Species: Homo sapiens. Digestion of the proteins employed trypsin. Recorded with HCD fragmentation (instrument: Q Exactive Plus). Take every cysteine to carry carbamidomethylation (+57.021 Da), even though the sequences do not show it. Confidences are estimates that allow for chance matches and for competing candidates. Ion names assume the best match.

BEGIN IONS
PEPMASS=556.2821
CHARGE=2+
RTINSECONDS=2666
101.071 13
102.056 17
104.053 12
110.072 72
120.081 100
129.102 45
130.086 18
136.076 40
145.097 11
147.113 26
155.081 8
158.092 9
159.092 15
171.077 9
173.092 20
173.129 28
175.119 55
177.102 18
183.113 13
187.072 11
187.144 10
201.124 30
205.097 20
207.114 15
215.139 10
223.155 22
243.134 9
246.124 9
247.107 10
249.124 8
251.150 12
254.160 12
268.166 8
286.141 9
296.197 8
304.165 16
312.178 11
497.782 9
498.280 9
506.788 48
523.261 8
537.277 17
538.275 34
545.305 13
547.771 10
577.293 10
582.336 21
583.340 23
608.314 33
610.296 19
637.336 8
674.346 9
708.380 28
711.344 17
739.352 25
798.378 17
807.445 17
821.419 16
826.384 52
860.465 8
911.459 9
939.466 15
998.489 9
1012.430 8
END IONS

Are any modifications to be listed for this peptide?
Nope.

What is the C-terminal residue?
Arginine (R)

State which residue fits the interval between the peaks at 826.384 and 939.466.
The peaks are 113.082 apart, matching leucine or isoleucine (L/I) with residue mass 113.084.

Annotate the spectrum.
{"immonium M": 104.053, "immonium Y": 136.076, "a2": 145.097, "b2-18": 155.081, "y1-17": 158.092, "b2": 173.092, "y1": 175.119, "b3-18": 268.166, "y5": 537.277, "parent-17^2+": 547.771, "y6": 608.314, "y7": 739.352, "y8": 826.384, "y9": 939.466}

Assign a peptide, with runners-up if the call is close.
ATLSMAYAGAR
Assignment confidence: 99%

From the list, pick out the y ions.
y1, y5, y6, y7, y8 and y9.

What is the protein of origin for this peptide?
Malate dehydrogenase, mitochondrial (MDH2, P40926), residues 247 to 257.